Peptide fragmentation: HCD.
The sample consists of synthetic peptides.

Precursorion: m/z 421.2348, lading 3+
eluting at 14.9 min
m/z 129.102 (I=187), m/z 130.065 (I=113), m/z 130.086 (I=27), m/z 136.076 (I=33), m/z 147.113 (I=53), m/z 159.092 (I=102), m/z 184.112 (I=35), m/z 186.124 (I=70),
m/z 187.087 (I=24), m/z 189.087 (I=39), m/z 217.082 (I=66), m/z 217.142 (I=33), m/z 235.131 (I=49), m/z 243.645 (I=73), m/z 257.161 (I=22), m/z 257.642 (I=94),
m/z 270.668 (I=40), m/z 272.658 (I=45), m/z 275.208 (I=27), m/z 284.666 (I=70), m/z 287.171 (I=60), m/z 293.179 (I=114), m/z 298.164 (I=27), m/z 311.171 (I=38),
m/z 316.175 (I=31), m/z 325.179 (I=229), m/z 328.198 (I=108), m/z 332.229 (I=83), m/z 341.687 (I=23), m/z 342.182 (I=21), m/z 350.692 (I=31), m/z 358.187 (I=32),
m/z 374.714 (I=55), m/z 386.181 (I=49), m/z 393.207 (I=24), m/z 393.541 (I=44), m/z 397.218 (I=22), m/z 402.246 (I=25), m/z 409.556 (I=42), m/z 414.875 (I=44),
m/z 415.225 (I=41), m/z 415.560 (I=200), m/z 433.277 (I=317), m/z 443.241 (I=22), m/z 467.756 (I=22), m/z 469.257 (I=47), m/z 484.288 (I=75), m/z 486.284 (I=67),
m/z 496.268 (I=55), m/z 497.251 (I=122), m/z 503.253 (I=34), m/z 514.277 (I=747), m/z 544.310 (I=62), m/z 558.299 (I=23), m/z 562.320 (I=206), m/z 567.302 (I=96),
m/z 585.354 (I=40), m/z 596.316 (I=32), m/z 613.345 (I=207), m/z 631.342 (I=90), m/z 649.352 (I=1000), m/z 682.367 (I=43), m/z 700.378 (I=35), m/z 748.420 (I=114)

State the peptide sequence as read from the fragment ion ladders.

From precursor m/z 421.2348 and charge 3+, the neutral mass comes to 1260.683 Da.

The y-ion series, read from the C-terminus, with a start of 19.018 (water plus a proton):
y1 147.113: +128.095 = K
y2 275.208: +128.095 = K
y3 332.229: +57.021 = G
y4 433.277: +101.048 = T
y5 562.320: +129.043 = E
y6 649.352: +87.032 = S
y7 748.420: +99.068 = V
MH+ - last y ion: 513.27 = a gap, left open

b ladder as read from the N-terminus, with a proton (1.007) as the base:
b2 186.124: +185.117 = a gap, perhaps G + K
b3 257.161: +71.037 = A
b4 328.198: +71.037 = A
b5 514.277: +186.079 = W
b6 613.345: +99.068 = V
b7 700.378: +87.033 = S

What the steps support is <185.117>AAWVSETGKK; they leave the rest open.

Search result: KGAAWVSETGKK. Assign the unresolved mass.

The gap of 185.117 is KG, calculated 185.116.
Peptide mass: 1260.683 Da (calculated).

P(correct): 99%
Explained peaks:
y6 649.352
b5 514.277
y4 433.277
y6²⁺ 325.179
b6 613.345
y5 562.320
precursor-NH3³⁺ 415.560
y1-H2O 129.102
b5-NH3 497.251
y7 748.420
b4 328.198
immonium W 159.092
y11²⁺ 567.302
b5²⁺ 257.642
y6-H2O 631.342
y3 332.229
b2 186.124
a5 486.284
internal-SE 217.082
y5-H2O 544.310
internal-TGK 287.171
y7²⁺ 374.714
b5-H2O 496.268
y1 147.113
internal-GAAW 386.181
y5-H2O²⁺ 272.658
b7-H2O 682.367
a6 585.354
internal-SE-CO 189.087
b4-NH3 311.171
b7 700.378
y4²⁺ 217.142
b6-NH3 596.316
y6-H2O²⁺ 316.175
b7²⁺ 350.692
y1-NH3 130.086
y2 275.208
b7-H2O²⁺ 341.687
b11²⁺ 558.299
b3 257.161
y8²⁺ 467.756
b7-NH3²⁺ 342.182